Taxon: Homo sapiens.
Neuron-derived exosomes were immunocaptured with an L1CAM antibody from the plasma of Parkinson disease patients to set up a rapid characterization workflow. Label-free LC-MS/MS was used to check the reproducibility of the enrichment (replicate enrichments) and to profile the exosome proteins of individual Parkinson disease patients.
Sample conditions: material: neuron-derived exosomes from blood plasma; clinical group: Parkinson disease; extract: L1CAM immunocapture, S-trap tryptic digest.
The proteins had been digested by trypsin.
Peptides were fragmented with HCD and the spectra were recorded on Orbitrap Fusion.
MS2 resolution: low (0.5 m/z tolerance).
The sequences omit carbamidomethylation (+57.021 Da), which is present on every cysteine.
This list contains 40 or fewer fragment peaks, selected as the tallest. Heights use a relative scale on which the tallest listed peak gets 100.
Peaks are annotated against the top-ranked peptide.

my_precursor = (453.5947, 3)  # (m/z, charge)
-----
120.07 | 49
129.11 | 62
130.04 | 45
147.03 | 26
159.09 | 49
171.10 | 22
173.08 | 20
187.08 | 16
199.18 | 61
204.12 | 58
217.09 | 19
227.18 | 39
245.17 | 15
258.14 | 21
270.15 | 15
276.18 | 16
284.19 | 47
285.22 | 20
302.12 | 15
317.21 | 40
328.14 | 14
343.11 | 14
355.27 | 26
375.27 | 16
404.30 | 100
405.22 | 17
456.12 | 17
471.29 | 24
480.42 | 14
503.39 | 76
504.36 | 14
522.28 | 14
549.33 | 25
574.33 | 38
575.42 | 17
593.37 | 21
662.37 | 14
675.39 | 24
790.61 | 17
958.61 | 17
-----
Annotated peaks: [(147.03, "y1 +K"), (204.12, "y2 +G"), (317.21, "y3 +L"), (404.30, "y4 +S"), (503.39, "y5 +V"), (574.33, "y6 +A"), (675.39, "y7 +T"), (227.18, "b2 +IL"), (284.19, "b3 +G"), (343.11, "b6++ +VWD"), (129.11, "y1-H2O"), (187.08, "y2-NH3"), (199.18, "a2"), (355.27, "a4"), (159.09, "Imm-W"), (405.22, "y4 13C"), (504.36, "y5 13C"), (575.42, "y6 13C")]
Proposed sequence: ILGVWDTAVSLGK
Estimated confidence: near certain
Modifications: none | Precursor error: +1.3 ppm | Bonds covered: 9 of 12 | Stretches of unproven order: V4-D6